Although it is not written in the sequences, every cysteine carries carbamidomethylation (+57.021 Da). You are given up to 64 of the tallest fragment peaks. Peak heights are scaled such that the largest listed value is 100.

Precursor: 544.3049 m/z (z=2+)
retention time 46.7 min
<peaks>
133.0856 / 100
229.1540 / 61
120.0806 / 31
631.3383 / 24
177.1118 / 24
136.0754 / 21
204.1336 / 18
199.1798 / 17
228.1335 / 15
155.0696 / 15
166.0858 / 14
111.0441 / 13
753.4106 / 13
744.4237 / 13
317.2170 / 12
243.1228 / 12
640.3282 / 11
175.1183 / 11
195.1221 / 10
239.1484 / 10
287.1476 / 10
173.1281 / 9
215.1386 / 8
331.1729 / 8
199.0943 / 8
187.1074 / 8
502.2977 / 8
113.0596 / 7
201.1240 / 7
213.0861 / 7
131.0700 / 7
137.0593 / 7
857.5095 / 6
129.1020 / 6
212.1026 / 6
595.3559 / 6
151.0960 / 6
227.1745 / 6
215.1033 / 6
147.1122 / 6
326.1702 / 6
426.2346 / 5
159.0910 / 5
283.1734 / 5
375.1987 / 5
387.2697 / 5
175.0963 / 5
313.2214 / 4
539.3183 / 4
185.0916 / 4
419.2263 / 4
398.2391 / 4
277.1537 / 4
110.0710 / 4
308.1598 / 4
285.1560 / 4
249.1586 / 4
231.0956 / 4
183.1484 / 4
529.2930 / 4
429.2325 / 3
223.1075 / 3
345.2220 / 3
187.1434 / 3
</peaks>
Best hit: ETLIEDLVR
Match confidence: 0.90
Calculated monoisotopic mass: 1086.5921 Da
Precursor error: +2.9 ppm
Share of listed intensity explained: 12%
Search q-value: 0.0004
Observed mass: 1086.595 Da
Order not fixed by the main ion series: E1-T2, L7-V8
Fragment assignments:
m/z 631.3383: y5
m/z 744.4237: y6
m/z 175.1183: y1
m/z 502.2977: y4
m/z 213.0861: b2-18
m/z 857.5095: y7
m/z 326.1702: b3-18
m/z 387.2697: y3
m/z 231.0956: b2

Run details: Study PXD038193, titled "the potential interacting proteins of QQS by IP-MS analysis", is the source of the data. Biological source: Arabidopsis thaliana. Sample conditions: material: anthers; time: flower stage 12-15; genotype: wild type; extract: anti-FLAG immunoprecipitation. Proteins were digested with trypsin. How were the spectra acquired? On LTQ, using HCD.